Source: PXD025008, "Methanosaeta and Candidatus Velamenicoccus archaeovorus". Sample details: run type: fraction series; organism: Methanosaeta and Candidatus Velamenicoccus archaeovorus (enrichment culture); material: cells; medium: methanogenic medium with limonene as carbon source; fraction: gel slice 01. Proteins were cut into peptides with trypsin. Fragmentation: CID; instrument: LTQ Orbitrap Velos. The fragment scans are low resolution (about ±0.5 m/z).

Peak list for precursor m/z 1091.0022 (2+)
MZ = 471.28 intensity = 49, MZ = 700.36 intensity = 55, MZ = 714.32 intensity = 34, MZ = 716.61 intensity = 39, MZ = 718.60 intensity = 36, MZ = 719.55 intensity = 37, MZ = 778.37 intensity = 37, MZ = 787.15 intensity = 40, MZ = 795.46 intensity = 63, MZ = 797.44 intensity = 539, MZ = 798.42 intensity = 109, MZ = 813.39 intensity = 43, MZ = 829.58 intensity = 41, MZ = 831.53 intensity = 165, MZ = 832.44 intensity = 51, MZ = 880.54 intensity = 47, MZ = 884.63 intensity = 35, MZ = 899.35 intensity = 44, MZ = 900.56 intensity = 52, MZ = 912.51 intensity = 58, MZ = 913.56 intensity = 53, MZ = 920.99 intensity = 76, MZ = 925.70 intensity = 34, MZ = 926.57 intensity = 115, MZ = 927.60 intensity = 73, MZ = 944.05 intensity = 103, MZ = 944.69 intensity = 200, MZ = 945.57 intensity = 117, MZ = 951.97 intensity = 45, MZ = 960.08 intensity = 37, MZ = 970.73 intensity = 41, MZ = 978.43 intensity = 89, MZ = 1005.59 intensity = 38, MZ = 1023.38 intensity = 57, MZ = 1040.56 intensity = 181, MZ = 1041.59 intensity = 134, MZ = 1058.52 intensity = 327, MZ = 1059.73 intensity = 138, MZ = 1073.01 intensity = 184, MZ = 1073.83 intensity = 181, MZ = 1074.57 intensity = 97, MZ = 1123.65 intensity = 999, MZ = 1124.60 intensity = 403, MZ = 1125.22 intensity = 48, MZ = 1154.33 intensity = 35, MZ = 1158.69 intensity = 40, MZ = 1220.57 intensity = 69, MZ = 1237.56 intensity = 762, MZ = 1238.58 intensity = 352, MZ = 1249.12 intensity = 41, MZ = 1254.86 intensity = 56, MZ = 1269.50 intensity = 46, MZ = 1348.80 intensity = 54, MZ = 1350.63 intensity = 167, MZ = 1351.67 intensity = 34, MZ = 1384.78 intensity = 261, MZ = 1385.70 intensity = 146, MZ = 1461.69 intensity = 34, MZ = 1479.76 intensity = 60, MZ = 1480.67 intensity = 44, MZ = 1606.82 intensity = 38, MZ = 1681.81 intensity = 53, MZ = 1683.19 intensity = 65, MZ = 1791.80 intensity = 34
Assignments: 700.36 = y5 | 797.44 = y6 | 912.51 = y7 | 1123.65 = y9 | 1237.56 = y10 | 1350.63 = y11 | 1479.76 = y12 | 1681.81 = y14 | 831.53 = b8 | 944.69 = b9 | 1058.52 = b10 | 1269.50 = b12 | 1384.78 = b13 | 1220.57 = y10-NH3 | 1461.69 = y12-H2O | 813.39 = b8-H2O | 926.57 = b9-H2O | 1040.56 = b10-H2O | 798.42 = y6 iso1 | 832.44 = b8 iso1 | 927.60 = b9-H2O iso1 | 945.57 = b9 iso1 | 1124.60 = y9 iso1 | 1238.58 = y10 iso1 | 1351.67 = y11 iso1 | 1385.70 = b13 iso1 | 1480.67 = y12 iso1
Ranked matches:
1) LIDGTSDEINPNDPENFYK - highly likely
Modified residues: none; Elemental formula: C95H141N23O36; Explained intensity: 71%; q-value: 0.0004; Neutral mass: 2179.990 Da; Residues whose order the peaks leave open: L1-T5, S6-D7, P11-N12, E15-K19